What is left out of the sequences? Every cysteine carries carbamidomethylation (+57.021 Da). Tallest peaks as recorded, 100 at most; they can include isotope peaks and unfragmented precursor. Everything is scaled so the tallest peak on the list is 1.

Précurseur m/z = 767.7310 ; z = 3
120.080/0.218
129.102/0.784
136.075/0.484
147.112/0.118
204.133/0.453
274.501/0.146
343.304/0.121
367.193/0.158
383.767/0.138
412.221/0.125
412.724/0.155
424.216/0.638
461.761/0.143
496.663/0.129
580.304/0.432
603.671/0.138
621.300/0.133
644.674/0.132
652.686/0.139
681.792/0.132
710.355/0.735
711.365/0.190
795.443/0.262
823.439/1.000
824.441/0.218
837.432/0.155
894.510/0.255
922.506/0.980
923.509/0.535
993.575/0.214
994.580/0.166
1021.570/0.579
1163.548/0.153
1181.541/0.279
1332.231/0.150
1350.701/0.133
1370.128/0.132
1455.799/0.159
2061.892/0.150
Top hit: RFSFTALVVVGDGDGTVGVGYGK
Reliability: 0.99
Mods: none
Precursor mass error: -3.9 ppm
Source protein: Small ribosomal subunit protein uS5 (rpsE, P46790)
Position in protein: 53-75
Protein's organism: Streptomyces coelicolor
Measured neutral mass: 2300.171 Da
Order not fixed by the main ion series: R1-A6, G11-D14, G15-V17, G18-V19
Annotation: 120.080 = imm. F, 129.102 = y1-H2O, 136.075 = imm. Y, 147.112 = y1, 204.133 = y2, 367.193 = y3, 412.221 = b7²⁺, 424.216 = y4, 461.761 = b8²⁺, 580.304 = y6, 710.355 = b6, 795.443 = a7, 823.439 = b7, 824.441 = b7 M+1, 837.432 = y9, 894.510 = a8, 922.506 = b8, 923.509 = b8 M+1, 993.575 = a9, 994.580 = a9 M+1, 1021.570 = b9, 1181.541 = y13

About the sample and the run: The biological source of the sample is Streptomyces coelicolor A3(2). Conditions of this sample: strain: A3(2); material: 70S ribosome fraction; genotype: wild type; treatment: untreated. The proteins underwent trypsin digestion. Measured on Q Exactive (HCD).